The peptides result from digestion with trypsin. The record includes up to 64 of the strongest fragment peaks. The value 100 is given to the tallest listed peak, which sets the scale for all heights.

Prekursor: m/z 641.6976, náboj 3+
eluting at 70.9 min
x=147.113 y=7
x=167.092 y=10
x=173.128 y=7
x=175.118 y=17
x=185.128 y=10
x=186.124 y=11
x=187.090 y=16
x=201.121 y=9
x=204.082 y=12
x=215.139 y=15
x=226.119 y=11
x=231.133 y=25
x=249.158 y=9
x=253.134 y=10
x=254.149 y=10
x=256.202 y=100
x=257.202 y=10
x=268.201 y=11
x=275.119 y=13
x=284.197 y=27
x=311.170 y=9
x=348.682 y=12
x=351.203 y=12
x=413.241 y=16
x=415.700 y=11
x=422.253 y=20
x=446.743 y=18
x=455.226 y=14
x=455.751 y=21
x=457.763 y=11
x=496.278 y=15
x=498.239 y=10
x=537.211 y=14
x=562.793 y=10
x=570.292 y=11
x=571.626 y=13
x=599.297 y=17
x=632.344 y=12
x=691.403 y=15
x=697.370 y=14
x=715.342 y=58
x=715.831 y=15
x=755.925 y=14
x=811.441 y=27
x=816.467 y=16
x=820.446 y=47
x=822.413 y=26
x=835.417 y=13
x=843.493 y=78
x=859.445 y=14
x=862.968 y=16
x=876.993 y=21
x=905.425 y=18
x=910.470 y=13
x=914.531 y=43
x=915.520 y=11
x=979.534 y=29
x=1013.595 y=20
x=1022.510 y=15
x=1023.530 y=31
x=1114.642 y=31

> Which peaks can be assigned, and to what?
147.113 y1 | 173.128 int. TV-CO | 201.121 int. TV | 215.139 int. IT | 226.119 int. PQ | 256.202 a2 | 284.197 b2 | 413.241 b3 | 422.253 y7²⁺ | 457.763 y8²⁺ | 599.297 b5 | 691.403 y13²⁺ | 755.925 y14²⁺ | 811.441 y15-H2O²⁺ | 820.446 y15²⁺ | 843.493 y7 | 876.993 y16²⁺ | 910.470 b8 | 914.531 y8 | 1013.595 y9 | 1114.642 y10

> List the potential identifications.
(cam)-IIEEGPITVAPQETIKK (0.85); or other (0.15)